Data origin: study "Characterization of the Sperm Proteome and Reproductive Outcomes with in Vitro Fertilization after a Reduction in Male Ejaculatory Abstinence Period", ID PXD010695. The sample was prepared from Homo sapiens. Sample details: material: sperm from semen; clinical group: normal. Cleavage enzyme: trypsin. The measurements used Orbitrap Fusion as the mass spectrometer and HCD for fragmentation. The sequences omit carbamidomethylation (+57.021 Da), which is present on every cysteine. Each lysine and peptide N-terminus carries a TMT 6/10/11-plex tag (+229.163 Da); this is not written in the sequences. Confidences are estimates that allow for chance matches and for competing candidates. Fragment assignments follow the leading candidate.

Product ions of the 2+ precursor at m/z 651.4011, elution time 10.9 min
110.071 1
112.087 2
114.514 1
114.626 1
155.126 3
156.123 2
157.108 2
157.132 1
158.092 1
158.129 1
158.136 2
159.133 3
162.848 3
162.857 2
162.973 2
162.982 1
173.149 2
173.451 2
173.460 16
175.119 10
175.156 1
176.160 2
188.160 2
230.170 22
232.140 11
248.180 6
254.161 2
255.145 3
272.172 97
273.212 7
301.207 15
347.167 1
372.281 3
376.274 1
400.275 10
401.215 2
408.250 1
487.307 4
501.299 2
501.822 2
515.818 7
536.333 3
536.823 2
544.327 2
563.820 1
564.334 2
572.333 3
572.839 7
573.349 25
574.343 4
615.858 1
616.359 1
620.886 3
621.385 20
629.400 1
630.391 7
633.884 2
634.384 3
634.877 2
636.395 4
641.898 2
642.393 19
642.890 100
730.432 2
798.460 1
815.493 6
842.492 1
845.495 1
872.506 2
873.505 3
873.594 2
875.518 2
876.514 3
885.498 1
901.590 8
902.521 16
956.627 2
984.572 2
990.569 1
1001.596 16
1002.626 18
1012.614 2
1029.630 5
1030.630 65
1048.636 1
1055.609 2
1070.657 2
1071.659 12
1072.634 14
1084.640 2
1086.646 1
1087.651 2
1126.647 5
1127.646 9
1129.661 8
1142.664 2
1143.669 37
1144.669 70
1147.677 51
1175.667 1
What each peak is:
- 175.119: y1 +R
- 272.172: y2 +P
- 401.215: y3 +E
- 815.493: y5 +GK
- 408.250: y5++
- 902.521: y6 +S
- 1001.596: y7 +V
- 501.299: y7++
- 301.207: b1 +A
- 400.275: b2 +V
- 487.307: b3 +S
- 544.327: b4 +G
- 901.590: b5 +K
- 1030.630: b6 +E
- 515.818: b6++
- 157.108: y1-H2O
- 158.092: y1-NH3
- 254.161: y2-H2O
- 255.145: y2-NH3
- 798.460: y5-NH3
- 885.498: y6-NH3
- 984.572: y7-NH3
- 1012.614: b6-H2O
- 273.212: a1
- 372.281: a2
- 873.594: a5
- 642.393: parent-H2O++
- 642.890: parent-NH3++
- 112.087: immonium R-NH3
- 230.170: whole tag
Suggested sequence: AVSGKEPR
Conf.: 0.99
Formula: C51[13C]8H102N14[15N]2O16 | Monoisotopic mass: 1300.7869 Da | Error: +0.6 ppm | Share of listed intensity explained: 50% | Cleavages seen: 7 of 7 | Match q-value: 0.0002 | Protein: 26S proteasome non-ATPase regulatory subunit 3 (PSMD3, O43242) | Order taken from the database: none